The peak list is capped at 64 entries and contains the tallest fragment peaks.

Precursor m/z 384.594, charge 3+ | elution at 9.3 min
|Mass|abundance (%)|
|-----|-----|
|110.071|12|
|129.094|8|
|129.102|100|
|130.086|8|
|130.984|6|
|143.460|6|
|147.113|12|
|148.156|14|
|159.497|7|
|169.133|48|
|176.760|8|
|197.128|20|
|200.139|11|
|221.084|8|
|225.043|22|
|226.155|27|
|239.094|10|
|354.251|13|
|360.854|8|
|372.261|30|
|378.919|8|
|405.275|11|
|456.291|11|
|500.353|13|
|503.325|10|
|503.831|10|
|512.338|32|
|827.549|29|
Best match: KPVGAAKKPKK
Probability correct: 0.99
Molecular formula: C53H98N16O12 | Matched intensity: 54% | Cleavages seen: 6 of 10 | Protein match: Histone H1.2 (H1-2, P16403) | Position in protein: 130-140
Explained peaks: 129.102 y1-H2O; 512.338 y10++; 372.261 y3; 827.549 y8; 226.155 b2; 500.353 y4; 354.251 y3-H2O; 147.113 y1; 378.919 p-NH3+++; 130.086 y1-NH3

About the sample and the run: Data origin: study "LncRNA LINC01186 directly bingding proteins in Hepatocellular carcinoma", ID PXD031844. Material from Homo sapiens was analysed. The sample: strain: HepG2; material: cell lysate; extract: RNA pulldown, in-gel tryptic digest. Peptides were produced with trypsin as the protease. Precursors were fragmented using HCD; instrument: Orbitrap Fusion.